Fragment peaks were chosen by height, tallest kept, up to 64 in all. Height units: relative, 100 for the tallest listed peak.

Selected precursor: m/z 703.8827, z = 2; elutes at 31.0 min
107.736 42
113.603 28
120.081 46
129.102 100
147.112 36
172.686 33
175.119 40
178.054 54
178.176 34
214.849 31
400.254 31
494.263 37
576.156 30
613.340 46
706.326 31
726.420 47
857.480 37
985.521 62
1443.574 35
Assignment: LRANSAIMQFQK
Confidence in the match: high, 90%
PTMs: none
Theoretical neutral mass: 1405.7500 Da
Share of listed intensity explained: 47%
From protein: Pyruvate carboxylase (ASPBRDRAFT_127560, A0A1L9UI34)
Residues: 32-43
Taxon: Aspergillus brasiliensis
Neutral mass: 1405.751 Da
Ion assignments:
107.736 42 unassigned
113.603 28 unassigned
120.081 46 immonium F
129.102 100 y1-H2O+
147.112 36 y1+
172.686 33 unassigned
175.119 40 unassigned
178.054 54 unassigned
178.176 34 unassigned
214.849 31 unassigned
400.254 31 unassigned
494.263 37 unassigned
576.156 30 unassigned
613.340 46 b6+
706.326 31 unassigned
726.420 47 b7+
857.480 37 b8+
985.521 62 b9+
1443.574 35 unassigned

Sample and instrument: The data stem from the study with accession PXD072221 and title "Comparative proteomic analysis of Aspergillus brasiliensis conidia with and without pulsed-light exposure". The sample was taken from Aspergillus brasiliensis CBS 101740. The sample: strain: CBS 101740; material: conidia; treatment: untreated control; dose: 0 J/cm2. The proteins underwent trypsin digestion. Mass spectrometer used: Q Exactive HF.